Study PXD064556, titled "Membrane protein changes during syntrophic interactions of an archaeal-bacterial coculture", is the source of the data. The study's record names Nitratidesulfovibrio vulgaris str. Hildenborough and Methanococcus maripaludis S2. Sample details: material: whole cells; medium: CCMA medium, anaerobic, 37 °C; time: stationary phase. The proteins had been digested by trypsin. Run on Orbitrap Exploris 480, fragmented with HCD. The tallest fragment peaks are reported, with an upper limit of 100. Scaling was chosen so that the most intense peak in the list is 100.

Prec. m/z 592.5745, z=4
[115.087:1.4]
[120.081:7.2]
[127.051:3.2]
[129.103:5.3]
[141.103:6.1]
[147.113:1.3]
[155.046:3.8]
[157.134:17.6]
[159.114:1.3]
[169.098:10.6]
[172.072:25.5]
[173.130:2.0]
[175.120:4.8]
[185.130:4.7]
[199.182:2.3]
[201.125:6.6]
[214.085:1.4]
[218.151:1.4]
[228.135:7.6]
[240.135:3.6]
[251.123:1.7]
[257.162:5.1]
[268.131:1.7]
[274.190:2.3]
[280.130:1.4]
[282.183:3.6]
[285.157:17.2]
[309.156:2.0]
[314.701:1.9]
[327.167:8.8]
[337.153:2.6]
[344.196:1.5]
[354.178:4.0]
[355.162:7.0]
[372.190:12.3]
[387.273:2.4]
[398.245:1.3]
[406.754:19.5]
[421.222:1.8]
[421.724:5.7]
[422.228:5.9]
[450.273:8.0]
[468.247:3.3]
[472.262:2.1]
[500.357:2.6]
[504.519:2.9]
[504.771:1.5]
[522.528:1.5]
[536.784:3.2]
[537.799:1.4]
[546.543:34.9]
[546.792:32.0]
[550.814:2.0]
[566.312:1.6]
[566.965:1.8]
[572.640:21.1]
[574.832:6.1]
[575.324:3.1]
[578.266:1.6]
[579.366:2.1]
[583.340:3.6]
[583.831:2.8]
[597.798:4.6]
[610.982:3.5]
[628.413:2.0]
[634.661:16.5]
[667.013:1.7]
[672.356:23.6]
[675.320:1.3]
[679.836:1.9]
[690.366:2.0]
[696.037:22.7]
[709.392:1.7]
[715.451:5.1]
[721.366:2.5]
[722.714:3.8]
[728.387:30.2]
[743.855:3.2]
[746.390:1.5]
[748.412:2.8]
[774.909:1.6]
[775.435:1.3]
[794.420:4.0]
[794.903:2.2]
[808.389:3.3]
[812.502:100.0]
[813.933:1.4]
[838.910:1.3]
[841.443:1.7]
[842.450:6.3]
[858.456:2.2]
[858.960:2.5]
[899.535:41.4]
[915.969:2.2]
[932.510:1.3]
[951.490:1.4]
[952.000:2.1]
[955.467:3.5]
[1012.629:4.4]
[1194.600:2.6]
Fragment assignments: 175.12: y1 +R, 314.70: y5 2+, 472.26: y7 2+ +WE, 536.78: y8 2+ +E, 858.46: y13 2+, 572.64: y13 3+, 915.97: y14 2+ +D, 610.98: y14 3+, 951.49: y15 2+ +A, 634.66: y15 3+, 696.04: y17 3+ +AI, 728.39: y18 3+ +P, 546.54: y18 4+, 185.13: b2 +AL, 282.18: b3 +P, 157.13: a2, 468.25: PAIAD internal, 120.08: immonium F, 546.79: y18 4+ iso1, 858.96: y13 2+ iso1
Candidates, best first:
#1 ALPAIADKPFRDEWETVRPR: secure
Chemical formula: C107H167N31O30
Bonds covered: 9 of 19
Protein match: Iron-sulfur cluster-binding protein (DVU_3033, Q726S3)
Protein positions: 449-468
Species: Nitratidesulfovibrio vulgaris
Measured neutral mass: 2366.269 Da
Another precursor seems to contribute: GNLSPSQLLVR (2+, m/z 592.35): 172.07: b2, 274.19: y2, 285.16: b3, 372.19: b4, 387.27: y3, 500.36: y4, 715.45: y6, 812.50: y7, 899.54: y8